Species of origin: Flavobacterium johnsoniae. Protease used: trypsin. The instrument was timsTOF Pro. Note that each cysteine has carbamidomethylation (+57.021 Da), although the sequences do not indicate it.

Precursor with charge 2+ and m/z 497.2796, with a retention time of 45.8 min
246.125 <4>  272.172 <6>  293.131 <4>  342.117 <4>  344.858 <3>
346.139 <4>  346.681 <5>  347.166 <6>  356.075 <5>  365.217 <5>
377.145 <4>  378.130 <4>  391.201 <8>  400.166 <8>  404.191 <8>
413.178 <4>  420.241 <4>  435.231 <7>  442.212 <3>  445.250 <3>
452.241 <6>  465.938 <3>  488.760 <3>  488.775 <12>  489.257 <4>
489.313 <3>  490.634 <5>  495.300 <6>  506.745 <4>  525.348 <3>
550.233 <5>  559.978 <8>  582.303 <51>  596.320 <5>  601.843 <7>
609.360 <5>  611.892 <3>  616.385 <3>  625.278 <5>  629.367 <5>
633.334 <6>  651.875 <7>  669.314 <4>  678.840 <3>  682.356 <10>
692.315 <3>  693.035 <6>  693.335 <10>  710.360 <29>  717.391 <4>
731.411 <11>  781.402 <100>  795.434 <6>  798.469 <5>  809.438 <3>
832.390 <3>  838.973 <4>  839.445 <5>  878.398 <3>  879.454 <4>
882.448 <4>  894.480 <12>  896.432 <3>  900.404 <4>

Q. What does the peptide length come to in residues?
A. The peptide is 8 residues long.

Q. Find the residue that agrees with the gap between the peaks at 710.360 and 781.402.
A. A residue mass of 71.037, that of alanine (A), matches the observed gap of 71.042.

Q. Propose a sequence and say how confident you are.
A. VIAQFYPR
Assignment confidence: 99%

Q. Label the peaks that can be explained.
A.
272.172,y2
435.231,y3
582.303,y4
710.360,y5
781.402,y6
391.201,y6 2+
894.480,y7
693.335,y5-NH3
347.166,y5-NH3 2+
488.760,parent-NH3 2+

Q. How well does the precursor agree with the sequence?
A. Using the theoretical m/z of 497.2795, one obtains an error of +0.3 ppm.

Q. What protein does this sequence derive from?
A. Peptidase M1 membrane alanine aminopeptidase domain-containing protein (SAMN05444388_101130, A0A1M5FVS1), residues 212 to 219; number of other genes with the same peptide: 1.